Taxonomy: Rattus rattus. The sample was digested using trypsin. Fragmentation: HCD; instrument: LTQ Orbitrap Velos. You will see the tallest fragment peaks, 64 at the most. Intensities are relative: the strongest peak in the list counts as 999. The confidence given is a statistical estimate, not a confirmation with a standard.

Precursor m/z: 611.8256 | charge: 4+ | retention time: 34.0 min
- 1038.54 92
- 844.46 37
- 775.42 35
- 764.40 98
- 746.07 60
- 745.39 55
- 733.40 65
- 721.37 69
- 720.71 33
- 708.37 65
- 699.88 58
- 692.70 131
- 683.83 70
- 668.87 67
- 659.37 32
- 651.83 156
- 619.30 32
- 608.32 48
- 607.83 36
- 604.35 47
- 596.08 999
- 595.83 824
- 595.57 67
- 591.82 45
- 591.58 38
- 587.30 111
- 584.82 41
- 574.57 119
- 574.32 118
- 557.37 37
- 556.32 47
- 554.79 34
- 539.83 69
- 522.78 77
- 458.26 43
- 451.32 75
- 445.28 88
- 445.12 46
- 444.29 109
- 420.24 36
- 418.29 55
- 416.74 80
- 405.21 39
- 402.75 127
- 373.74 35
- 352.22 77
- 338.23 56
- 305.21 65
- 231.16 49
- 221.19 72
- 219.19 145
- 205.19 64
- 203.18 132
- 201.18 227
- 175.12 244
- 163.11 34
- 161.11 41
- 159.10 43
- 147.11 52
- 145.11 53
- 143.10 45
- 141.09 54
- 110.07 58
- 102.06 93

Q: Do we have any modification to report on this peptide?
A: Yes: an iTRAQ 8-plex tag on the N-terminus, oxidation on M5 and an iTRAQ 8-plex tag on K11.

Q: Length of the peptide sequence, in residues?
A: The peptide is 14 residues long.

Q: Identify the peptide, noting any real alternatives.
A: (itraq8)-RIEEM(ox)EEELQK(itraq8)TER (0.99)

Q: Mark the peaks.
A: 102.06 imm E; 175.12 y1; 231.16 b1²⁺; 305.21 whole tag; 352.22 b3²⁺; 405.21 y3; 416.74 b4²⁺; 539.83 y6²⁺; 554.79 b6²⁺; 557.37 b2-NH3; 595.83 prec-CH4SO⁴⁺; 596.08 prec-CH4SO⁴⁺ 13C; 604.35 y7²⁺; 619.30 b7²⁺; 668.87 y8²⁺; 683.83 b8²⁺; 733.40 y9²⁺